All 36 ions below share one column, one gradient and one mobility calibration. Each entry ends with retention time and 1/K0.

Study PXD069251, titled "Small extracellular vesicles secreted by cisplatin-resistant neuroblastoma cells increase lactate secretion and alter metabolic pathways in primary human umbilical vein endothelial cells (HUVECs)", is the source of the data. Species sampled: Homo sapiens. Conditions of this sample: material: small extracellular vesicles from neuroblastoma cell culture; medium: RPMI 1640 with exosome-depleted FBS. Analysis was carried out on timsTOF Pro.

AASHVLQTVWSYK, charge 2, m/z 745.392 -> 1/K0 1.011, RT 29.1 min
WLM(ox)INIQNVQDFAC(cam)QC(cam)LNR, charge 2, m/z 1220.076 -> 1/K0 1.283, RT 52.3 min
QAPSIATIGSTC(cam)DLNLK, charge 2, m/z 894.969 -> 1/K0 1.123, RT 35.7 min
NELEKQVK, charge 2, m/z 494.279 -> 1/K0 0.820, RT 18.3 min
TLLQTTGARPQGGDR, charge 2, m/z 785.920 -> 1/K0 1.051, RT 13.9 min
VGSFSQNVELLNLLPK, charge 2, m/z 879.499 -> 1/K0 1.118, RT 52.3 min
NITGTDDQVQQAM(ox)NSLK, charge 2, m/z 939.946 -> 1/K0 1.103, RT 24.2 min
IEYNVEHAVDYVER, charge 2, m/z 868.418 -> 1/K0 1.090, RT 30.1 min
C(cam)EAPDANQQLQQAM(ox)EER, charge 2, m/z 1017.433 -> 1/K0 1.133, RT 19.4 min
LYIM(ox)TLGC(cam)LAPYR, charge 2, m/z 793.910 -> 1/K0 1.058, RT 42.1 min
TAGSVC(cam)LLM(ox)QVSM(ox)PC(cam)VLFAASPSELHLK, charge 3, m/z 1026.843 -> 1/K0 1.193, RT 50.3 min
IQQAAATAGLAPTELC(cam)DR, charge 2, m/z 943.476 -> 1/K0 1.130, RT 29.0 min
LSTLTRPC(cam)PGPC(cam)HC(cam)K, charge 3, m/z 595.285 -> 1/K0 0.807, RT 11.6 min
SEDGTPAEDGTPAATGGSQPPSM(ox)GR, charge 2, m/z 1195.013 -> 1/K0 1.150, RT 15.1 min
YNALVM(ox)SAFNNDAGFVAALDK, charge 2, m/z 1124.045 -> 1/K0 1.249, RT 49.2 min
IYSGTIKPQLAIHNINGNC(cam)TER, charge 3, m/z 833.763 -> 1/K0 1.014, RT 25.6 min
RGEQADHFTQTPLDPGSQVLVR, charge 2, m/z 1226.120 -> 1/K0 1.229, RT 28.8 min
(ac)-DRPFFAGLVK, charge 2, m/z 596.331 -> 1/K0 0.925, RT 38.7 min
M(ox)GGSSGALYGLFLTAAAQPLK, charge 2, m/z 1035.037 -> 1/K0 1.347, RT 53.2 min
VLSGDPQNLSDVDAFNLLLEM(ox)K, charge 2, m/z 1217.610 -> 1/K0 1.279, RT 52.9 min
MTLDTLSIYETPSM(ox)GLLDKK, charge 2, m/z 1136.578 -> 1/K0 1.291, RT 42.0 min
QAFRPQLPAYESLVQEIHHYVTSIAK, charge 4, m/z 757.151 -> 1/K0 0.955, RT 53.3 min
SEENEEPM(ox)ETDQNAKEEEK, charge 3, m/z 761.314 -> 1/K0 0.882, RT 9.7 min
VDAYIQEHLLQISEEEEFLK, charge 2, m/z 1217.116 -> 1/K0 1.297, RT 47.2 min
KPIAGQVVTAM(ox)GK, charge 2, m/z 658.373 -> 1/K0 0.951, RT 11.7 min
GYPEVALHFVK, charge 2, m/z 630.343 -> 1/K0 0.981, RT 31.6 min
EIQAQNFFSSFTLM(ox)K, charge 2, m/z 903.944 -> 1/K0 1.101, RT 48.2 min
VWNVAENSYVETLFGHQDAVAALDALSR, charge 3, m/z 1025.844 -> 1/K0 1.083, RT 56.0 min
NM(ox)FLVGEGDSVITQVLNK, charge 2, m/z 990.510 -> 1/K0 1.173, RT 48.4 min
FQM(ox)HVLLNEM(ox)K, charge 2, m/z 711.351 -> 1/K0 1.019, RT 17.2 min
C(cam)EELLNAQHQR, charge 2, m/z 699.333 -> 1/K0 0.994, RT 12.3 min
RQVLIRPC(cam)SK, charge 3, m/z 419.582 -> 1/K0 0.765, RT 9.7 min
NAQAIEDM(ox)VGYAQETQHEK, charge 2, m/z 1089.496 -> 1/K0 1.182, RT 19.9 min
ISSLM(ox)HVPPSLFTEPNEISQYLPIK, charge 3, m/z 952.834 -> 1/K0 0.992, RT 51.9 min
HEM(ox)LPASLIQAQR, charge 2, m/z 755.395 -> 1/K0 0.994, RT 24.2 min
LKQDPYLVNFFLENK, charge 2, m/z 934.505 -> 1/K0 1.146, RT 44.6 min